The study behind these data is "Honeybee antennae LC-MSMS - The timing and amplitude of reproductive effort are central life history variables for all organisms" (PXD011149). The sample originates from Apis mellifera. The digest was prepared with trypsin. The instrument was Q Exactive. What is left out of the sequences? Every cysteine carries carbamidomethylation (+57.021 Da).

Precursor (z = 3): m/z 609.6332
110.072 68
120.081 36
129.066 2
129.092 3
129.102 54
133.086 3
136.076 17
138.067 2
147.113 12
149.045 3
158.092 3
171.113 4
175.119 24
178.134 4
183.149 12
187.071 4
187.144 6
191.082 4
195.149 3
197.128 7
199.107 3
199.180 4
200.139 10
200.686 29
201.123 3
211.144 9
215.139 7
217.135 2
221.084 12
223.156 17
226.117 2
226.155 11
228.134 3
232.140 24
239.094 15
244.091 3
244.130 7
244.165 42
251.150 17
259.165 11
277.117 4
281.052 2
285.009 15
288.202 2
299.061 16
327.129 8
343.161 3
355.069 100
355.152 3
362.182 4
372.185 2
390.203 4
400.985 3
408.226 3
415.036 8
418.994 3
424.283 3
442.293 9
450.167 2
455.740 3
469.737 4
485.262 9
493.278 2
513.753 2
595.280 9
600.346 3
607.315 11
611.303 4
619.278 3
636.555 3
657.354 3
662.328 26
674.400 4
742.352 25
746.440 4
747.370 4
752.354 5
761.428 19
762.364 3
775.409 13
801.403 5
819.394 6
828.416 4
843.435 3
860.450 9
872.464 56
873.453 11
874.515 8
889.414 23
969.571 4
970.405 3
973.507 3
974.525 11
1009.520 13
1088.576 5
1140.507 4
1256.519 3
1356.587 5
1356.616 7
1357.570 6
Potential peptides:
1. KSGVVTDGGHFFTFDGR (99%)
Mods: none
Share of listed intensity explained: 24%
Protein match: Apolipophorins (LOC408961, A0A7M7SQ18)
Residues: 2810-2826
Neutral mass: 1825.878 Da
Peak assignments:
110.072  imm H
120.081  imm F
158.092  y1-NH3
175.119  y1
199.107  b2-NH3
226.117  int(SGV-H2O)
232.140  y2
244.130  int(SGV)
469.737  b10²⁺
513.753  y8²⁺
595.280  y5
619.278  y11-H2O²⁺
742.352  y6
801.403  b9
889.414  y7
1140.507  y10
1356.587  y12